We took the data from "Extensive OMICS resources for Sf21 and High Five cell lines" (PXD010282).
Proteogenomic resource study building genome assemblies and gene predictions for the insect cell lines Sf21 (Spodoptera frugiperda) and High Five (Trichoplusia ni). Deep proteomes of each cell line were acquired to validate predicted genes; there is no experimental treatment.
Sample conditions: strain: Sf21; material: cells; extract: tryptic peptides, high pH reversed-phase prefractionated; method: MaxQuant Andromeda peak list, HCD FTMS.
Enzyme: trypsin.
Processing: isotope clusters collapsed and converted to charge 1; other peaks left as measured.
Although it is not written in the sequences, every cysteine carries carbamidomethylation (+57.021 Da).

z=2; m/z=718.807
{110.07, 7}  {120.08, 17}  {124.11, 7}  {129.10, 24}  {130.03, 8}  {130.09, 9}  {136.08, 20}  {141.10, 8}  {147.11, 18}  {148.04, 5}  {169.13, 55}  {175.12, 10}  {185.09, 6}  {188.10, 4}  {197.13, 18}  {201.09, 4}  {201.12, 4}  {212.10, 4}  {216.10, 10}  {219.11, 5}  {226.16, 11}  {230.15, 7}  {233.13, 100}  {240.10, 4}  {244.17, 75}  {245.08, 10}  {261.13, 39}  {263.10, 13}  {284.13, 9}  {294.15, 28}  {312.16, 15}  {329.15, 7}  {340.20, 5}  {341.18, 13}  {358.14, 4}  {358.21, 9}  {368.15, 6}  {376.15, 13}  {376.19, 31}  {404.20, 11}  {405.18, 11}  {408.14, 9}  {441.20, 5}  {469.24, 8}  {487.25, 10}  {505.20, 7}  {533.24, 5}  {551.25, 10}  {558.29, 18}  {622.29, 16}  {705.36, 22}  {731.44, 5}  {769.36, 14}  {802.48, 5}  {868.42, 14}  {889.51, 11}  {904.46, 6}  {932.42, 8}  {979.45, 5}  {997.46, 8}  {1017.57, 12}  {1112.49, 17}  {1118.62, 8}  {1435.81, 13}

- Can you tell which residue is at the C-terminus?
  K, lysine.

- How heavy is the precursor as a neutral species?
  Multiplying (m/z − 1.00728) by 2 gives a neutral mass of 1435.599 Da.

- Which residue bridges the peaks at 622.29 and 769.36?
  Here the gap is 147.07, a match for phenylalanine (F) with its residue mass of 147.07.

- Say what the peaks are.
  y1: 147.11
y2: 294.15
y4: 551.25
y5: 622.29
y6: 769.36
y7: 932.42
b2: 261.13
b3: 376.15
b4: 505.20
y1-H2O: 129.10
y1-NH3: 130.09
y2-CH4SO: 230.15
y3-CH4SO: 358.21
y3-H2O: 404.20
y3-NH3: 405.18
y4-CH4SO: 487.25
y4-H2O: 533.24
y5-CH4SO: 558.29
y6-CH4SO: 705.36
y7-CH4SO: 868.42
y8-CH4SO: 997.46
y9-CH4SO: 1112.49
b2-CH4SO: 197.13
b3-CH4SO: 312.16
b3-H2O: 358.14
b4-CH4SO: 441.20
a2: 233.13
int(AEQ): 329.15
int(DEY): 408.14
immonium F: 120.08
immonium Y: 136.08

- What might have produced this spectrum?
  M[Oxidation]LDEYFAEQM[Oxidation]K
P(correct): 99%

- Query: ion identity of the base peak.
  The peak at m/z 233.13 comes from a2, that is, the first 2 residues (ML), charge 1+, minus CO.